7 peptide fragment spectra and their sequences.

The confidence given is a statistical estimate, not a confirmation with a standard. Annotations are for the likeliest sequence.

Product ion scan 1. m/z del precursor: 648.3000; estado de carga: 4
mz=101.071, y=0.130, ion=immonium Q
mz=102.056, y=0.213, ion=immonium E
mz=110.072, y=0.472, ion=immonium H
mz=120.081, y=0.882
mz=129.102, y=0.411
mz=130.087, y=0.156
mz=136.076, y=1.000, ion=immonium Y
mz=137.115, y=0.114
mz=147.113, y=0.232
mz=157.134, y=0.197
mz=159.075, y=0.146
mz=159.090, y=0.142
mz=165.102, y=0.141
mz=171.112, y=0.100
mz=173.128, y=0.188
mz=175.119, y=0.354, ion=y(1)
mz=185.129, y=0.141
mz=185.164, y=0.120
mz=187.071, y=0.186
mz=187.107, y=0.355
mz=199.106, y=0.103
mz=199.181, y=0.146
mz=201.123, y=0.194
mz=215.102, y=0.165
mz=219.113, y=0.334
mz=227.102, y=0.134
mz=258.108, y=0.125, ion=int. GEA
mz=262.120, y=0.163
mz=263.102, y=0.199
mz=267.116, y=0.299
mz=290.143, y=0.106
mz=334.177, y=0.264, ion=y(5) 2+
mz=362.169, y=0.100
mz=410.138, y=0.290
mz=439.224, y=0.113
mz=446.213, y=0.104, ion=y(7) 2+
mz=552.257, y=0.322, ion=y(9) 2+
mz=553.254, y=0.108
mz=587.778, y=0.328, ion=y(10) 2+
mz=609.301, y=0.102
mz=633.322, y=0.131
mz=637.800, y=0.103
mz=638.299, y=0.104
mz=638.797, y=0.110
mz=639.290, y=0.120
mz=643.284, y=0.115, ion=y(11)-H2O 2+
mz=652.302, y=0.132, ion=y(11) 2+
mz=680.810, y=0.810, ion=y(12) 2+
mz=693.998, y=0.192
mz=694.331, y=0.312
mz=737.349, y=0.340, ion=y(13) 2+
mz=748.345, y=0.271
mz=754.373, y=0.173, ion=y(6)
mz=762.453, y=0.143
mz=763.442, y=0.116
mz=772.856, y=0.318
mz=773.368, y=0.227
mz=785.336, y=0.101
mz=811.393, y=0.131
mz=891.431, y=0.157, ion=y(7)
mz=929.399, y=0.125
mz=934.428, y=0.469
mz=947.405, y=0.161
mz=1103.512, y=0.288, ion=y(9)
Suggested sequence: [+43.0058]-GSSAQEEASGVALGEAPDHSYESLR
Certainty: good, 90%
Error: +5.0 ppm
Bonds covered: 9 of 24
Source protein: Delta(3,5)-Delta(2,4)-dienoyl-CoA isomerase, mitochondrial (ECH1, Q13011)
Measured neutral mass: 2589.171 Da

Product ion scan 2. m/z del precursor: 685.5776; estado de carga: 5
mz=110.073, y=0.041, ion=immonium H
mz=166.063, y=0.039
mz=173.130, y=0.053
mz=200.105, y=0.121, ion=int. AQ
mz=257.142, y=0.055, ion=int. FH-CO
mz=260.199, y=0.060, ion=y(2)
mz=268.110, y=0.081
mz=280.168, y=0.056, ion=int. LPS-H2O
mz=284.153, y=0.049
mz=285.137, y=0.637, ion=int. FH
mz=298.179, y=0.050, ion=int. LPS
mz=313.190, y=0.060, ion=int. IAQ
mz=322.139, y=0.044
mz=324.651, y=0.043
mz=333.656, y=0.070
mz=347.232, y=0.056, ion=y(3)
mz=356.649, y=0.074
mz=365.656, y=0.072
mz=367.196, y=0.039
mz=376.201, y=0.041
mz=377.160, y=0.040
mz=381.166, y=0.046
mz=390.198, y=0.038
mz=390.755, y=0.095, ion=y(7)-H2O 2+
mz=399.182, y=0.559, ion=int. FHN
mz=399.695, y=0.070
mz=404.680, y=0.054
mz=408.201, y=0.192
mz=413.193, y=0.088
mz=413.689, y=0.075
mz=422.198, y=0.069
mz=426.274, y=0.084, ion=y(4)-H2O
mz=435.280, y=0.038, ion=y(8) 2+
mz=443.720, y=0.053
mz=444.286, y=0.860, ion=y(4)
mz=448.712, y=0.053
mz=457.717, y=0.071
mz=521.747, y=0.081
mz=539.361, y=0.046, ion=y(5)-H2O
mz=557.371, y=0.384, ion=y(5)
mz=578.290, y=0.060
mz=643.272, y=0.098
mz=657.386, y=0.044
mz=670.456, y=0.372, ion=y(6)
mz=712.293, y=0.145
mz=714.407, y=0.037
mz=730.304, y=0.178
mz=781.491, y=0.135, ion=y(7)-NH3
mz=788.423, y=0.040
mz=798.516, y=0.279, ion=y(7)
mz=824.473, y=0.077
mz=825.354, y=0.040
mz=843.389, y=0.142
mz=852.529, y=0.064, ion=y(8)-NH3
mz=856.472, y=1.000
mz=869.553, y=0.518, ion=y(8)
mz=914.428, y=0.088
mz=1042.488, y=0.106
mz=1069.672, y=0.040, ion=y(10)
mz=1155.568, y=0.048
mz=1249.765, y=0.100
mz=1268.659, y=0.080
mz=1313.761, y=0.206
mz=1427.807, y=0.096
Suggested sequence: KKTTDMILNEIKQGKFHNPMSIAQILPSLK
Certainty: good, 90%
Error: -7.8 ppm
Bonds covered: 8 of 29
Source protein: Cobalamin binding intrinsic factor (CBLIF, P27352)
Measured neutral mass: 3422.852 Da

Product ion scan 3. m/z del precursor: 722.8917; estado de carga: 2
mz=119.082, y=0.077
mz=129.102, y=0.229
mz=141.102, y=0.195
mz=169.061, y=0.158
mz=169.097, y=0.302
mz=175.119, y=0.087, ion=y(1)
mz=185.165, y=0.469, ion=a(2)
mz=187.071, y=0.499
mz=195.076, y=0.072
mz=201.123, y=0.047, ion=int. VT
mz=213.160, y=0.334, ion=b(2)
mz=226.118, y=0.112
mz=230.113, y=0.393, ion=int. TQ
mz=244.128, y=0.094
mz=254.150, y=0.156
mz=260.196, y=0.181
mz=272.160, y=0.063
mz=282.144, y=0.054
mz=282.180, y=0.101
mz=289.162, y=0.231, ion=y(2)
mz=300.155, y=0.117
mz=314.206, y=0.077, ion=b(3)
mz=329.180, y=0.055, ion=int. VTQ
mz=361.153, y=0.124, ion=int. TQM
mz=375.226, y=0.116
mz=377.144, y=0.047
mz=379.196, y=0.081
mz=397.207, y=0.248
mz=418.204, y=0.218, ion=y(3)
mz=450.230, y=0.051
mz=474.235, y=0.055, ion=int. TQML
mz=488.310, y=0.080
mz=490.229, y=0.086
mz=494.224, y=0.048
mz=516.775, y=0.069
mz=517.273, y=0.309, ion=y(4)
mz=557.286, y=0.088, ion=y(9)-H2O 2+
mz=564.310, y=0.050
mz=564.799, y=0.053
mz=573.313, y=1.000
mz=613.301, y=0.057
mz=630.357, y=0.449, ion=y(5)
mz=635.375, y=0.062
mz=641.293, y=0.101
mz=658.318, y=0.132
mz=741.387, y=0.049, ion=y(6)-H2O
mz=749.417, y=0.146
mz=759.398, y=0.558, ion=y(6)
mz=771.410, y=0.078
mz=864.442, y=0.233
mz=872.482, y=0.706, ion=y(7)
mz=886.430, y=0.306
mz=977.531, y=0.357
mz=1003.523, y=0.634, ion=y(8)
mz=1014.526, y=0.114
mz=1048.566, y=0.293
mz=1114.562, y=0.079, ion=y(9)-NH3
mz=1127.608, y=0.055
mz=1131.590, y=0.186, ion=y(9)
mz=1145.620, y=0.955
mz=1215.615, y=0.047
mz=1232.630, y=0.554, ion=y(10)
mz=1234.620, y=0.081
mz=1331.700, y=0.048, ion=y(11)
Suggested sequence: IVTQMLELVENR
Certainty: good, 90%
Error: -4.6 ppm
Bonds covered: 11 of 11
Source protein: Inhibitor of growth protein 2 (ING2, Q9H160)
Measured neutral mass: 1443.769 Da

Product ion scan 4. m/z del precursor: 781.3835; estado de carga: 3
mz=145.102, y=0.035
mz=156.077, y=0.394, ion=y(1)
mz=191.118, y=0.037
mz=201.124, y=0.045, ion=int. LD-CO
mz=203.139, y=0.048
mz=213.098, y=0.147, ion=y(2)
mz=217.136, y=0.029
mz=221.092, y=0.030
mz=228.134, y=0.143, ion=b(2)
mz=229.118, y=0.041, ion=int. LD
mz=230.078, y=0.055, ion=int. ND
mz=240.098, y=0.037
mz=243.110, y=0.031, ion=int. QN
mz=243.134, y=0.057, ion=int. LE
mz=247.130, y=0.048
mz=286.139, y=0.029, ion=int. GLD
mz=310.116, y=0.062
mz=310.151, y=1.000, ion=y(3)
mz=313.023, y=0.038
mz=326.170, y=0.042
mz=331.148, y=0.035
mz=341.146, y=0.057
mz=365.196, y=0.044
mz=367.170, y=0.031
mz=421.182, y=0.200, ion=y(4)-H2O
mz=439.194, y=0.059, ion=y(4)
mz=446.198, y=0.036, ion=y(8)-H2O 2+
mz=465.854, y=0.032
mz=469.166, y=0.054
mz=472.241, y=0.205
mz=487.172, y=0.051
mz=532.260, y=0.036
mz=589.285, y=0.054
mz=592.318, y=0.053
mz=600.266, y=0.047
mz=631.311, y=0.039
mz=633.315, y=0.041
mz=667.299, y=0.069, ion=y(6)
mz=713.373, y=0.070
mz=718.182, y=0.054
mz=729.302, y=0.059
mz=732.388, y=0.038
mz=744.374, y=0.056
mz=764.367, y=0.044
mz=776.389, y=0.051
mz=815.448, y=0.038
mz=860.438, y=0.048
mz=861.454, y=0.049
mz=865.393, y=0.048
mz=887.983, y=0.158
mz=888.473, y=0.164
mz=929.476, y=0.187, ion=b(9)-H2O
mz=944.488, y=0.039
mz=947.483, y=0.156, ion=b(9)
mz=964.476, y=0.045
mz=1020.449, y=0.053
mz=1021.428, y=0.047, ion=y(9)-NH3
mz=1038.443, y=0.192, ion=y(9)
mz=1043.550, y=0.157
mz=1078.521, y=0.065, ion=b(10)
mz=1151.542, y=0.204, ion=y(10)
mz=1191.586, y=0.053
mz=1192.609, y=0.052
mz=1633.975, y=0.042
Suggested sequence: VQSGLDLFSMLLEQNDLEPGH
Certainty: firm, 99%
Error: +1.1 ppm
Bonds covered: 10 of 20
Source protein: FAS-associated death domain protein (FADD, Q13158)
Measured neutral mass: 2341.129 Da

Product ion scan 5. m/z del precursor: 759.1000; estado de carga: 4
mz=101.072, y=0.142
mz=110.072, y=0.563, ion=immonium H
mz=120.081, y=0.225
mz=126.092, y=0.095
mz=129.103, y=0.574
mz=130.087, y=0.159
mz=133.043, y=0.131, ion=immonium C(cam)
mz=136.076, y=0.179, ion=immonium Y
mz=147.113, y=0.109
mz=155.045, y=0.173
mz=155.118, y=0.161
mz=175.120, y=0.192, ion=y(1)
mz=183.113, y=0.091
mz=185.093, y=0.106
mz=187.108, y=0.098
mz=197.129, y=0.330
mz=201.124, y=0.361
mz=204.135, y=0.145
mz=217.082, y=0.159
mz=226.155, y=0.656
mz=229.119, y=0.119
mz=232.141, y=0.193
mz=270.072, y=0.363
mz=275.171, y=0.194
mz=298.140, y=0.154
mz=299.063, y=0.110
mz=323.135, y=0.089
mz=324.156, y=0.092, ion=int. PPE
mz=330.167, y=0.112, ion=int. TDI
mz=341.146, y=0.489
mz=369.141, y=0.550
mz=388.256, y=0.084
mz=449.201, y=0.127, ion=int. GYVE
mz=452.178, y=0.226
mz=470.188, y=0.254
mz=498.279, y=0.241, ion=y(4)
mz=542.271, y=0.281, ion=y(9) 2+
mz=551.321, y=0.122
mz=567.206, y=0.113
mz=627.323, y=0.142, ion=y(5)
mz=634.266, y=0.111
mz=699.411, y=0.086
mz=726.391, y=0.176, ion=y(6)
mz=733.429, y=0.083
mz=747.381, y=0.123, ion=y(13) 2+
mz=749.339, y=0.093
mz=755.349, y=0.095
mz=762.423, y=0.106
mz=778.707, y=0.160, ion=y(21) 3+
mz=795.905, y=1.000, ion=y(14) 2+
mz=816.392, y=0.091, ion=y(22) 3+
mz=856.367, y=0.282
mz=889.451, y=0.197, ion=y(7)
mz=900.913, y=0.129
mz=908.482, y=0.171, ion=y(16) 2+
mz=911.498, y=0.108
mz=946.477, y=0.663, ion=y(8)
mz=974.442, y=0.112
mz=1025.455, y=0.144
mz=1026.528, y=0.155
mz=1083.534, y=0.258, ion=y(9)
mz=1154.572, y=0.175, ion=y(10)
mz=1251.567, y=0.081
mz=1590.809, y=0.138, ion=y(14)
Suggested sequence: [+42.0106]-NDVTDIADDGC[+57.0215]PKPPEIAHGYVEHSVR
Certainty: good, 90%
Error: -7.4 ppm
Bonds covered: 13 of 26
Source protein: Haptoglobin (HP, P00738)
Measured neutral mass: 3032.371 Da

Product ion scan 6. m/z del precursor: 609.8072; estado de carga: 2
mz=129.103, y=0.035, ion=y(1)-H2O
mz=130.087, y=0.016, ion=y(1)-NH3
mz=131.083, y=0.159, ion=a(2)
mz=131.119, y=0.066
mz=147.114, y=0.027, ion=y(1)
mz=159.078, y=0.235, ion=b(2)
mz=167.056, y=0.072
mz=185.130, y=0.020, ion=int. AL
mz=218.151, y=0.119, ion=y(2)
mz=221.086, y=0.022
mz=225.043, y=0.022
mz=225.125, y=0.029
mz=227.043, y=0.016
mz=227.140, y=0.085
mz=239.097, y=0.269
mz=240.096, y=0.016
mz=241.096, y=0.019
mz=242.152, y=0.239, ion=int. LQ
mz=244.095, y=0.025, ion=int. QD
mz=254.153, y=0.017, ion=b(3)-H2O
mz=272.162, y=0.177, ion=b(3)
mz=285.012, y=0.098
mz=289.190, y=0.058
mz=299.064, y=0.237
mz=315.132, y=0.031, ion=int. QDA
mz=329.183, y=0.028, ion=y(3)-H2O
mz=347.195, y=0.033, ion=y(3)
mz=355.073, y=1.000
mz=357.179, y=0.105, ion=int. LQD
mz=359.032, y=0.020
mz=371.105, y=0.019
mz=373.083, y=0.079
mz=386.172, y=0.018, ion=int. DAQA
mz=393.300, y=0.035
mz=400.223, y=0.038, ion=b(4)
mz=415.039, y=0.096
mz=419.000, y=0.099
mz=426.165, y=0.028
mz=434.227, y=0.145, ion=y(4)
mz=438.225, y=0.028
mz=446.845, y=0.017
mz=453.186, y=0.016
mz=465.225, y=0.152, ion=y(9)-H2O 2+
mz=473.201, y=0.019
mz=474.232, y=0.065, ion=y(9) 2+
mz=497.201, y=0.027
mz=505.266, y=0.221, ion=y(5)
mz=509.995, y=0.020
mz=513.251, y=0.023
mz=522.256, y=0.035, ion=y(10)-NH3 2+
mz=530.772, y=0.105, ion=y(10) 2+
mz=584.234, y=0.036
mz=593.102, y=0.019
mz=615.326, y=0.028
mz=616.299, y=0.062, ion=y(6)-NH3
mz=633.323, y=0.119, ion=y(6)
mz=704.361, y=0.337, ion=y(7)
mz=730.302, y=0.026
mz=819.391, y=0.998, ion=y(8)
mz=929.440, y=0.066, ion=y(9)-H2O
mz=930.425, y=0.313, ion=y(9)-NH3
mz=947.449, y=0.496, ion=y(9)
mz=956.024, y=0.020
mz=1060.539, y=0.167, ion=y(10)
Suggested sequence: SALQDAQASEAK
Certainty: firm, 99%
Error: +9.1 ppm
Bonds covered: 10 of 11
Source protein: DNA excision repair protein ERCC-6-like (ERCC6L, Q2NKX8)
Measured neutral mass: 1217.600 Da

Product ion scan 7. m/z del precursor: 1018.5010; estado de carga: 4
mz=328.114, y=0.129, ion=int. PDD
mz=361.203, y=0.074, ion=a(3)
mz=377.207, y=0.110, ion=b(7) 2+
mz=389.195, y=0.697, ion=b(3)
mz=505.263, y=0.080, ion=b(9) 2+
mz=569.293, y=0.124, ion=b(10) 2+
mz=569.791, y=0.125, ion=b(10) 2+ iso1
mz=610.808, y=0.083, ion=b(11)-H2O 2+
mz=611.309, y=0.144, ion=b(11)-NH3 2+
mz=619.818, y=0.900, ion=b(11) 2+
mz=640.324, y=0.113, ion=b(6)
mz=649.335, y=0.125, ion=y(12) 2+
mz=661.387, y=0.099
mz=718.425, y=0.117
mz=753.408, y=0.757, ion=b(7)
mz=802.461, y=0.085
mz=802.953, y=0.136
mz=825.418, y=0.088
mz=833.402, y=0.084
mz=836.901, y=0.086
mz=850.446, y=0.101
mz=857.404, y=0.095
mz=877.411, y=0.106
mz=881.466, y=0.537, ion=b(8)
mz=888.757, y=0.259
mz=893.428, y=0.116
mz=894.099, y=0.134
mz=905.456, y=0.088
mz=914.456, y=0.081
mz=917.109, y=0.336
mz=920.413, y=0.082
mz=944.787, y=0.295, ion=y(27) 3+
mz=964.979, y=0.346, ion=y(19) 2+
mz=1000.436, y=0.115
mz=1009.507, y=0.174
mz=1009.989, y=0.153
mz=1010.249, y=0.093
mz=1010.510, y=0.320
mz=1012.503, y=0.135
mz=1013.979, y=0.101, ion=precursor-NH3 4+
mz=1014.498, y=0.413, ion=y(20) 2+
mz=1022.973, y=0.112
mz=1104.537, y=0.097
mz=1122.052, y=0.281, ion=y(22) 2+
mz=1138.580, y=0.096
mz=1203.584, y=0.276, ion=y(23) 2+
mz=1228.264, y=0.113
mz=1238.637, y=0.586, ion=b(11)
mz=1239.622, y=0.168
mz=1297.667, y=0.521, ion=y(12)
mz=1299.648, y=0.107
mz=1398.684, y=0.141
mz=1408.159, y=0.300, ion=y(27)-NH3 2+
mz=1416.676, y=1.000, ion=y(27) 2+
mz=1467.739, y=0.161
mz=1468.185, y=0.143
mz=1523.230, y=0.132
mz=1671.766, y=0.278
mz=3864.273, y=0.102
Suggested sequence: RMTPPGIQQQTPDDVYSQVGTVSADTPPPHHGLQTSVQ selected as M+1
Certainty: good, 85%
Bonds covered: 12 of 37
Source protein: POU domain, class 3, transcription factor 3 (POU3F3, P20264)
Measured neutral mass: 4069.975 Da (M+1 peak)

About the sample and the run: The origin of the sample is Homo sapiens. Fragmentation by HCD.